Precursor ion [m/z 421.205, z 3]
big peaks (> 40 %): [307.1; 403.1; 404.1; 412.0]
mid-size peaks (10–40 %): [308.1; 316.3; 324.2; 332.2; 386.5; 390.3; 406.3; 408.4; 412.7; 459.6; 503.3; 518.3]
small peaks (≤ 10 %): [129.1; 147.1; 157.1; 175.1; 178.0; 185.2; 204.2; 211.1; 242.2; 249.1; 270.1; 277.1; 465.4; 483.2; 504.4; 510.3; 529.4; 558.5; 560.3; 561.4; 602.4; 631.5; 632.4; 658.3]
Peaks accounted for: 147.1: y1 +K | 390.3: y4 +GGE | 503.3: y5 +L | 632.4: y6 +E | 483.2: b3 +C[+57.0215]KH[+57.0215] | 242.2: b3(2+) | 558.5: b9(2+) | 129.1: y1-H2O | 504.4: y5+i
Plausible peptides:
  C[+57.0215]KH[+57.0215]FELGGEK - tentative, 40%
  [+57.0215]-C[+57.0215]KHFELGGEK - doubtful, 25%
  C[+57.0215]K[+57.0215]HFELGGEK - doubtful, 10%
Localization is not certain.

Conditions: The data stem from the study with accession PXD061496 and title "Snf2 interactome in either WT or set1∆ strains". This sample is of Saccharomyces cerevisiae origin. The study asks whether the histone H3K4 methyltransferase complex SET1C/COMPASS interacts with and methylates the SWI/SNF remodeler subunit Snf2 in vivo. GFP-tagged Snf2 was affinity-purified with GFP nanobodies from wild-type and set1 deletion yeast strains (three biological replicates each, plus untagged controls), and co-purifying proteins and modifications were identified by LC-MS/MS. Experimental condition: material: Snf2-GFP affinity purification; extract: GFP nanobody pull-down, in-gel trypsin digest. Digest: trypsin. Analysis was carried out on Orbitrap Fusion. Low-resolution MS/MS; allow 0.5 m/z on fragment masses.